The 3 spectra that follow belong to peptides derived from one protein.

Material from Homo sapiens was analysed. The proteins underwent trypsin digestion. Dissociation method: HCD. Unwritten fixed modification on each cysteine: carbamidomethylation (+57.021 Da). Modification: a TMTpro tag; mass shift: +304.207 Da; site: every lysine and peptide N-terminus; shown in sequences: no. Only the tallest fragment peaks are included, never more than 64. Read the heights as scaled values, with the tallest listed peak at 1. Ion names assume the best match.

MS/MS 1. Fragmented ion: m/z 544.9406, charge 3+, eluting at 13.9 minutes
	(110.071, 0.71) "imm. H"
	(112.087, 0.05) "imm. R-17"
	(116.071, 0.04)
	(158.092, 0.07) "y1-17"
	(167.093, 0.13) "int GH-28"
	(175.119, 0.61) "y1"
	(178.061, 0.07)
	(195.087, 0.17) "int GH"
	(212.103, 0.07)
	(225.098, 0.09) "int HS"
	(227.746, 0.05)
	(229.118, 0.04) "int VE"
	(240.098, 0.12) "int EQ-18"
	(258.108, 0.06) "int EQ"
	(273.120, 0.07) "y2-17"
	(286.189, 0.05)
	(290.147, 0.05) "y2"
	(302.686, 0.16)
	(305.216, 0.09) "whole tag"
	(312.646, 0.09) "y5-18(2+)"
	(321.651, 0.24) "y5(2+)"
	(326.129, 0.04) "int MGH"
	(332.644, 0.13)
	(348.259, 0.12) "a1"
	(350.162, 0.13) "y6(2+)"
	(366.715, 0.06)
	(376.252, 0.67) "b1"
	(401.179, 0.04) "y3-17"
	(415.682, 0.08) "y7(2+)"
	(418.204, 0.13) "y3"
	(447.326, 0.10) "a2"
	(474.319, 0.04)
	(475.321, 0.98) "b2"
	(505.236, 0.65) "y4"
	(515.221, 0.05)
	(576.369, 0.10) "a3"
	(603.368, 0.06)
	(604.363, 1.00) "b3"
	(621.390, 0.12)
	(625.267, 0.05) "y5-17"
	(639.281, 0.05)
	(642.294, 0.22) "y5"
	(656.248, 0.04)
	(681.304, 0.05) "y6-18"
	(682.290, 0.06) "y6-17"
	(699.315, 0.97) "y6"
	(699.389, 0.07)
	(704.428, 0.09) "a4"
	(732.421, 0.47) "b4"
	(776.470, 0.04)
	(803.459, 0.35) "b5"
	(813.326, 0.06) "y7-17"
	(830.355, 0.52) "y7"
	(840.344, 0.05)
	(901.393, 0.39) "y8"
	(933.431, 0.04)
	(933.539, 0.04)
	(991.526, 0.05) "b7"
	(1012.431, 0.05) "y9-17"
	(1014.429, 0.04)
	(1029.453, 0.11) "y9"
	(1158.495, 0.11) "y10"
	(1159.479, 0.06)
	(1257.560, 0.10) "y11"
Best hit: AVEQAMGHSQDR
Estimated probability: 99%

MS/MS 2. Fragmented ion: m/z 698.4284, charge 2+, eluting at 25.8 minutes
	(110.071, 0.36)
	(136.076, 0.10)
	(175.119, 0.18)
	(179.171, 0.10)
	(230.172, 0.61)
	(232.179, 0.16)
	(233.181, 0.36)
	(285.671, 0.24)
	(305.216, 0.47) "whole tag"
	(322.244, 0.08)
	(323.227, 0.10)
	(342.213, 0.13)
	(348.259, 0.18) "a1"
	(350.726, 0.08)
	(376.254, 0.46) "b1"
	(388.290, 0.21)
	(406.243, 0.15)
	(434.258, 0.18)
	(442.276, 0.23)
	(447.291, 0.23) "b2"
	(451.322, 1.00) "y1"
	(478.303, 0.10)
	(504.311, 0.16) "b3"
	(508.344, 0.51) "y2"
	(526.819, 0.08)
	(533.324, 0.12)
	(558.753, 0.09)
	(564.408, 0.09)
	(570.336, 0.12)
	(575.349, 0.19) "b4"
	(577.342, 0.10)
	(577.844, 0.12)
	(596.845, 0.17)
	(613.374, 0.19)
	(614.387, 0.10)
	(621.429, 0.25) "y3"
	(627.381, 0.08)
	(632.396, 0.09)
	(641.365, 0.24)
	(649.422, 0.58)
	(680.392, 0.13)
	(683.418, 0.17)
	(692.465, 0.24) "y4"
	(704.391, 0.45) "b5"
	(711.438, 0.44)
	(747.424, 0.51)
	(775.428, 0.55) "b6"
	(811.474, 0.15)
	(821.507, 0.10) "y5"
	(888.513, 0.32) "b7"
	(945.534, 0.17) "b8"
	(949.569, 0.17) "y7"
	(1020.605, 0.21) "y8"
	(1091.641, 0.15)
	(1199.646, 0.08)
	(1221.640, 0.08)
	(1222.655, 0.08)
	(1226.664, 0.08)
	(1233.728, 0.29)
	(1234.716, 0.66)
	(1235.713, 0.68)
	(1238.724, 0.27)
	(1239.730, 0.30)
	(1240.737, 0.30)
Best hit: AAGAEALGK
Estimated probability: 99%

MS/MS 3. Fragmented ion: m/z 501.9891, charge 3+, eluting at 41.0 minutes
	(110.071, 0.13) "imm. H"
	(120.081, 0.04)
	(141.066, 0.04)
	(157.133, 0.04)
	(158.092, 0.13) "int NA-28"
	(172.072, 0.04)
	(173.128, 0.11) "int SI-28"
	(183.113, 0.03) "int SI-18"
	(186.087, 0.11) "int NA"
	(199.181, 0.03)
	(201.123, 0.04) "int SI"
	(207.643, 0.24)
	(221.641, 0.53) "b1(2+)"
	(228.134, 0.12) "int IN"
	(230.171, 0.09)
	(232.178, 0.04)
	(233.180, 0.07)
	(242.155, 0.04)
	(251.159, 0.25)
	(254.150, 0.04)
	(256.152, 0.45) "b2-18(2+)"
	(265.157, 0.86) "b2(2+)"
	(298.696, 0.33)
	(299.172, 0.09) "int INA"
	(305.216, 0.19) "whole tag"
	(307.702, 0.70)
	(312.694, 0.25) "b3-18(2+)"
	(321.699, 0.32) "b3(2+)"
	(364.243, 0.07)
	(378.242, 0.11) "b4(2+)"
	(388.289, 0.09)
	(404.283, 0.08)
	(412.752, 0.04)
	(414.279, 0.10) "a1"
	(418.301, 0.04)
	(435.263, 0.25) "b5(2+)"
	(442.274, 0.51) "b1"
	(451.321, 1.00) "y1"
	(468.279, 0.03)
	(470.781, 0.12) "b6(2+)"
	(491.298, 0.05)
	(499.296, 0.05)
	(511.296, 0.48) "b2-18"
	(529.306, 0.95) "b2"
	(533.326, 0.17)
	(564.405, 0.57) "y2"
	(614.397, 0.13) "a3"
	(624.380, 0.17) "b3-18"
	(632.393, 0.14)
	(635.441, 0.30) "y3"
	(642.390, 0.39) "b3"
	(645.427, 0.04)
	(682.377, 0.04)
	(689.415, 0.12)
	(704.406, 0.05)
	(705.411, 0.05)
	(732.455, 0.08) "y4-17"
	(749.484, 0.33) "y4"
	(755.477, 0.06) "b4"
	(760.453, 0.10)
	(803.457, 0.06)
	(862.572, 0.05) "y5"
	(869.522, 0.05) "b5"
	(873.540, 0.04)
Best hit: HSIINALK
Estimated probability: 99%

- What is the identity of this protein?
  Leucine-rich repeat-containing protein 45 (LRRC45, Q96CN5).

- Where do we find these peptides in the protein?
  AAGAEALGK (100-108), AVEQAMGHSQDR (219-230), HSIINALK (295-302).

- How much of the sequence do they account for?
  The protein has 670 residues and they cover 29 of them (4%).